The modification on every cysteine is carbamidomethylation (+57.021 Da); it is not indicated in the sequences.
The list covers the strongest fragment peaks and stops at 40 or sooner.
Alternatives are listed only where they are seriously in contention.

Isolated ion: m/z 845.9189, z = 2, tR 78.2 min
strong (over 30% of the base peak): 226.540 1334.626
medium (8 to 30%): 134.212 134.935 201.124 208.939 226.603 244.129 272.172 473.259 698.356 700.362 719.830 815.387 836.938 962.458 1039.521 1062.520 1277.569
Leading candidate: SGVLGSEVFDIDAEPR
Reliability: probable, 90%
Next best: n/a
PTMs: none | Calculated mass: 1689.8210 Da | Error: +1.3 ppm | From protein: Protein kinase domain-containing protein (FOMPIDRAFT_1049984, S8E4W1) | Order not shown by the fragments: S1-V3, G5-V8, I11-E14, P15-R16
Fragment matches: 244.13 b3; 272.17 y2; 700.36 y6; 815.39 y7; 962.46 y8; 1334.63 y12

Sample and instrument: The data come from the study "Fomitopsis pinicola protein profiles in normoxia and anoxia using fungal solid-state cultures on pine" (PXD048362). Sample from Fomitopsis pinicola. The peptides come from proteins digested with trypsin. MS instrument: Orbitrap Exploris 480.